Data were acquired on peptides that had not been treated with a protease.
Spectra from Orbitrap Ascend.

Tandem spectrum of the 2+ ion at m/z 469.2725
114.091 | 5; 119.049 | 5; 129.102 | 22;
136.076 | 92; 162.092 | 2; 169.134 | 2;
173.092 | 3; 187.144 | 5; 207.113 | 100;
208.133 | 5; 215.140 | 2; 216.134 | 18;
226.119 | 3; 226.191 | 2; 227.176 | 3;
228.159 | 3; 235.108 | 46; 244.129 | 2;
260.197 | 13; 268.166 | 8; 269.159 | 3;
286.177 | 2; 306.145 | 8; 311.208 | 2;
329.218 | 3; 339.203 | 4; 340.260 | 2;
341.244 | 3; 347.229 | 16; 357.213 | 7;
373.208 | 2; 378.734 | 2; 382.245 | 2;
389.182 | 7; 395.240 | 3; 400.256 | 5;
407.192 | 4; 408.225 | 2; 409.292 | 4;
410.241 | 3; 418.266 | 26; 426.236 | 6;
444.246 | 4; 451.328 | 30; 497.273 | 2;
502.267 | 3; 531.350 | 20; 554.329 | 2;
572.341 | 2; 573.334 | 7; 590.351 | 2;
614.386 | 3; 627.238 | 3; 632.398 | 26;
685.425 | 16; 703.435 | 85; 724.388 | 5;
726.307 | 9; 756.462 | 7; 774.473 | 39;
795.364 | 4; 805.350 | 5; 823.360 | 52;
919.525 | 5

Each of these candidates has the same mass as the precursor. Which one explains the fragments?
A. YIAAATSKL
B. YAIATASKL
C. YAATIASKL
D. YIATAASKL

C

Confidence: near certain, 99%
Interpreted peaks: 260.197 y2, 347.229 y3, 418.266 y4, 531.350 y5, 632.398 y6, 703.435 y7, 774.473 y8, 235.108 b2, 306.145 b3, 407.192 b4, 114.091 y1-H2O, 329.218 y3-H2O, 400.256 y4-H2O, 614.386 y6-H2O, 685.425 y7-H2O, 756.462 y8-H2O, 378.734 y8-H2O 2+, 389.182 b4-H2O, 502.267 b5-H2O, 207.113 a2, 173.092 int. AT, 187.144 int. TI-CO, 215.140 int. TI, 216.134 int. SK, 226.119 int. AAT-H2O, 244.129 int. AAT, 268.166 int. ATI-H2O, 286.177 int. ATI, 357.213 int. AATI, 373.208 int. TIAS, 136.076 imm(Y)